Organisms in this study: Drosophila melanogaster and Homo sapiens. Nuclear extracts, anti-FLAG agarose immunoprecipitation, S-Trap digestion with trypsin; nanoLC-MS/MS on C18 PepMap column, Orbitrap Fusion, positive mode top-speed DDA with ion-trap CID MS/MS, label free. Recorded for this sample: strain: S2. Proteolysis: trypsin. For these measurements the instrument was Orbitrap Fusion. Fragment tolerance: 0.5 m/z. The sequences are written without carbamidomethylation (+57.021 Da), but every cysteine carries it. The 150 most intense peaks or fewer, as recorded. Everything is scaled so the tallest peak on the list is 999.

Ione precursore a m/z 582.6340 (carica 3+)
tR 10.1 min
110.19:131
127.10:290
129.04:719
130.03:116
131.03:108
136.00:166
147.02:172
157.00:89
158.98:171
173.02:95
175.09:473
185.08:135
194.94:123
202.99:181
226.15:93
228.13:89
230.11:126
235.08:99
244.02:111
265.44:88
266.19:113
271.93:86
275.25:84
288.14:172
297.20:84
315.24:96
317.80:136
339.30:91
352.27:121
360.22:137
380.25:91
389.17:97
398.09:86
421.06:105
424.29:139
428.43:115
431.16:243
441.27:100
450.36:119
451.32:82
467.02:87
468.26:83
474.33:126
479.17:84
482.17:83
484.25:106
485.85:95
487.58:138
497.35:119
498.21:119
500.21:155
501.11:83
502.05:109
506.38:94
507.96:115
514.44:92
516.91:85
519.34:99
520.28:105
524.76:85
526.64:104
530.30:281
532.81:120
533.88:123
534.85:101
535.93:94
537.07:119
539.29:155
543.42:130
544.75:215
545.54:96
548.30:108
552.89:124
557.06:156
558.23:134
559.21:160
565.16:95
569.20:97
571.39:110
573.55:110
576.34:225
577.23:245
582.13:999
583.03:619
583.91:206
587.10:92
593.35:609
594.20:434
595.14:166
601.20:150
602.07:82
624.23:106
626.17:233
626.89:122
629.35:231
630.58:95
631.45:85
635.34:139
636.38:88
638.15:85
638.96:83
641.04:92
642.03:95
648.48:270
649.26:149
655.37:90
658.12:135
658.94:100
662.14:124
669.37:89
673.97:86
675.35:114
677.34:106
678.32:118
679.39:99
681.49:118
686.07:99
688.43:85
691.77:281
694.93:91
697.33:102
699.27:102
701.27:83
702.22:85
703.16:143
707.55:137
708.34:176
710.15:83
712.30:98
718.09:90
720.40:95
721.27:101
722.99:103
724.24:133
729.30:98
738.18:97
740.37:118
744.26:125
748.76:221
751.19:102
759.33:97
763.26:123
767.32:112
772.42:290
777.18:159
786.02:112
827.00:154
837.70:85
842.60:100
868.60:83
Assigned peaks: 175.09 y1+ +R, 360.22 y3+ +GK, 431.16 y4+ +A, 530.30 y5+ +V, 629.35 y6+ +V, 544.75 y10++, 593.35 y11++ +P, 772.42 y14++ +ETQ, 202.99 b2+ +AM
Ranking:
  AMETQPSKEDVVAGKR: 0.99
PTMs: none
Elemental formula: C72H124N22O26S
Calculated mass: 1744.8778 Da
Cleavages seen: 8 of 15
Protein match: Zinc finger protein 593 homolog (CG3224, Q9W3Y0)
Location: 116-131
Neutral mass: 1744.880 Da